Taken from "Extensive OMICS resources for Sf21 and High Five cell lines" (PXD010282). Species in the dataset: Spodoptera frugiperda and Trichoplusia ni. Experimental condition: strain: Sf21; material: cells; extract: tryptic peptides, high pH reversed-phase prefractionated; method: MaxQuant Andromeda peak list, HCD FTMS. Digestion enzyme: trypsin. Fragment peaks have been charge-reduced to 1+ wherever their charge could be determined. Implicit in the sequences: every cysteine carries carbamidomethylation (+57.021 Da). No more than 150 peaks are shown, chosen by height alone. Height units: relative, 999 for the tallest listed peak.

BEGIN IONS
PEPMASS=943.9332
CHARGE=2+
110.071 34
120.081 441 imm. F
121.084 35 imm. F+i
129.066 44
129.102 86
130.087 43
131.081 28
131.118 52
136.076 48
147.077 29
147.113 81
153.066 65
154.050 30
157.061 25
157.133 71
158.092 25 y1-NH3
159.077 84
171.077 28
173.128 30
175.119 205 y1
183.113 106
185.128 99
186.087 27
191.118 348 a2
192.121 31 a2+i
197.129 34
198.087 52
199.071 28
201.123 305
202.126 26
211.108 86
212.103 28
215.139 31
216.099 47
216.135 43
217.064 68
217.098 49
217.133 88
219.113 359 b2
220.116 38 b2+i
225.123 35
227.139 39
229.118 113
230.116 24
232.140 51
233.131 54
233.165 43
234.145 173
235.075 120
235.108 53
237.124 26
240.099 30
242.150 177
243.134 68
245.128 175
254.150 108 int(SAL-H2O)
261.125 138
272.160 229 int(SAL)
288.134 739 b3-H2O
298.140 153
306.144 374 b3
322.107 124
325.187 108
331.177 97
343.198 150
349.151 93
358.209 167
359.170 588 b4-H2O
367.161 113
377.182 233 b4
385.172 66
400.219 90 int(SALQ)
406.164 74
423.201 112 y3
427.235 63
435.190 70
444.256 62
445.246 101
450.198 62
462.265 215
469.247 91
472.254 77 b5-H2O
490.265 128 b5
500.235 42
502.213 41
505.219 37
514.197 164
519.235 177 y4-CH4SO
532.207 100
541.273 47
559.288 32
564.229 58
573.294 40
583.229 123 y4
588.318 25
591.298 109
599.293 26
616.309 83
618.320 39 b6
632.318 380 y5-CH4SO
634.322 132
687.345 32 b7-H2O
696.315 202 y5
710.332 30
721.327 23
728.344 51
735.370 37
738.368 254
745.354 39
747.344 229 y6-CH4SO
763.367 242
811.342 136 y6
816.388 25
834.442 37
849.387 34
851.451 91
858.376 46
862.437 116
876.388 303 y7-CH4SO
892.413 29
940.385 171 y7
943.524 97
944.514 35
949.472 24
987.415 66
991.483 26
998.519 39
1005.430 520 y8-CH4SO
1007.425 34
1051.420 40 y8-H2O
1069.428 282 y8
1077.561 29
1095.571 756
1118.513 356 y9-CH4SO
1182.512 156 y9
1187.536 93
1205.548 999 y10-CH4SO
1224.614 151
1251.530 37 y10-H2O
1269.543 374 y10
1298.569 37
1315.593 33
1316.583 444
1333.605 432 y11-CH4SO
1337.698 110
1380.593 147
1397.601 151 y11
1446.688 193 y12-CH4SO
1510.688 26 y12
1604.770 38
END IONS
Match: AFSALQSLEEDLCTM(ox)R (almost certain, 99%)
Chemical formula: C78H127N21O29S2 | Precursor error: -1.7 ppm | Explained intensity: 51% | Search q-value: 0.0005